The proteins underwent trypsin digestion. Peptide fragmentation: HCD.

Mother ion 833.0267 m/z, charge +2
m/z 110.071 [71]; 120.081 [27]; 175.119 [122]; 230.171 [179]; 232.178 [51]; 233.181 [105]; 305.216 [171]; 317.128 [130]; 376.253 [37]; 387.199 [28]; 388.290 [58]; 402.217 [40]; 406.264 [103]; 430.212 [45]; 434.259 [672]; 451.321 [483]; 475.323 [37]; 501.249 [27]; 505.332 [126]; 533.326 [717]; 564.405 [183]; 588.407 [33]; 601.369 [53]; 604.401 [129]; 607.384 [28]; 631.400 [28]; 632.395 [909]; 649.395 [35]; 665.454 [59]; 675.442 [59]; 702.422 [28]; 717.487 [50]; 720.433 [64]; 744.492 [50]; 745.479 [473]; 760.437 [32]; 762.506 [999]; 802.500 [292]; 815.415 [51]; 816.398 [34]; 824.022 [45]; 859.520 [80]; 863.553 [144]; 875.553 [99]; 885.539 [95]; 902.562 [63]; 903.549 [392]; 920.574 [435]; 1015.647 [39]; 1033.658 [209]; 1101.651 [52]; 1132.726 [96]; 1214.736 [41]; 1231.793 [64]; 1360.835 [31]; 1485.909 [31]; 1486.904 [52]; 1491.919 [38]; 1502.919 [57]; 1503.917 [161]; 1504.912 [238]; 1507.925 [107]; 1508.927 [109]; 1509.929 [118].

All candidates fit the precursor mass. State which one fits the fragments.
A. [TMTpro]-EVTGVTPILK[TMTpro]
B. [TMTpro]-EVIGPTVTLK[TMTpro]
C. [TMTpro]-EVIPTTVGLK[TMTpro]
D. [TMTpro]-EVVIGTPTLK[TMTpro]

D
Matched b and y ions stand at 8 for A, 9 for B, 8 for C and 17 for D.

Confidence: confident, 99%
Marked peaks:
305.216  cleaved tag
406.264  a1
434.259  b1
451.321  y1
505.332  a2
533.326  b2
564.405  y2
604.401  a3
632.395  b3
665.454  y3
717.487  a4
744.492  y4-18
745.479  b4
762.506  y4
802.500  b5
824.022  precursor-18^2
863.553  y5
875.553  a6
885.539  b6-18
902.562  y6-18
903.549  b6
920.574  y6
1015.647  y7-18
1033.658  y7
1101.651  b8
1132.726  y8
1214.736  b9
1231.793  y9